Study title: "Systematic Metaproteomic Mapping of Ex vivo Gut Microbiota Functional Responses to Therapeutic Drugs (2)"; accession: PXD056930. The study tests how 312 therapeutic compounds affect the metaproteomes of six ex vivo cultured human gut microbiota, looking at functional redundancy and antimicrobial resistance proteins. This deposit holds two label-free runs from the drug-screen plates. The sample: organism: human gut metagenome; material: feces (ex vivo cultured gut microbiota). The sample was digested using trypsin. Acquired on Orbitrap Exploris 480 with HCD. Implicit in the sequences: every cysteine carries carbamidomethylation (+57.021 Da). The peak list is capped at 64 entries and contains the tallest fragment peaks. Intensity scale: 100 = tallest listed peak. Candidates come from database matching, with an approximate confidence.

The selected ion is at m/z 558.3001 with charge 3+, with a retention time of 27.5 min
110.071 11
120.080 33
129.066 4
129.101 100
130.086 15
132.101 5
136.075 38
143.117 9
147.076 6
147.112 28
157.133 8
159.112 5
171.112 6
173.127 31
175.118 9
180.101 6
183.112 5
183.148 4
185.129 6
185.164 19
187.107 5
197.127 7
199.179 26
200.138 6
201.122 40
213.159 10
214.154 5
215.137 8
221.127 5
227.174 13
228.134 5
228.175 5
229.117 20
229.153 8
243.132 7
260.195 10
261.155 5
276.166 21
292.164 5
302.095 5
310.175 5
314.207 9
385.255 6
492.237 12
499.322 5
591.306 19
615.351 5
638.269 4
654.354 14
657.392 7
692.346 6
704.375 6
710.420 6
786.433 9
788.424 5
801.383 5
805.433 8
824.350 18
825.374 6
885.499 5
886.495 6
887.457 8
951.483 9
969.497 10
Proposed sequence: IRPTLEN[Deamidated]GSIVTDTR, fairly high, 85%
Modifications: deamidation on N7 | Error: -0.4 ppm | Matched intensity: 11%
Peak annotations:
110.071 11 unassigned
120.080 33 unassigned
129.066 4 unassigned
129.101 100 unassigned
130.086 15 unassigned
132.101 5 unassigned
136.075 38 unassigned
143.117 9 unassigned
147.076 6 unassigned
147.112 28 unassigned
157.133 8 unassigned
159.112 5 unassigned
171.112 6 unassigned
173.127 31 unassigned
175.118 9 y1
180.101 6 unassigned
183.112 5 unassigned
183.148 4 unassigned
185.129 6 unassigned
185.164 19 unassigned
187.107 5 unassigned
197.127 7 unassigned
199.179 26 unassigned
200.138 6 unassigned
201.122 40 unassigned
213.159 10 unassigned
214.154 5 unassigned
215.137 8 unassigned
221.127 5 unassigned
227.174 13 unassigned
228.134 5 unassigned
228.175 5 unassigned
229.117 20 unassigned
229.153 8 unassigned
243.132 7 unassigned
260.195 10 unassigned
261.155 5 unassigned
276.166 21 y2
292.164 5 unassigned
302.095 5 unassigned
310.175 5 unassigned
314.207 9 unassigned
385.255 6 unassigned
492.237 12 y4
499.322 5 unassigned
591.306 19 y5
615.351 5 unassigned
638.269 4 unassigned
654.354 14 unassigned
657.392 7 unassigned
692.346 6 unassigned
704.375 6 unassigned
710.420 6 b6
786.433 9 unassigned
788.424 5 unassigned
801.383 5 unassigned
805.433 8 unassigned
824.350 18 unassigned
825.374 6 unassigned
885.499 5 unassigned
886.495 6 unassigned
887.457 8 unassigned
951.483 9 b9-18
969.497 10 b9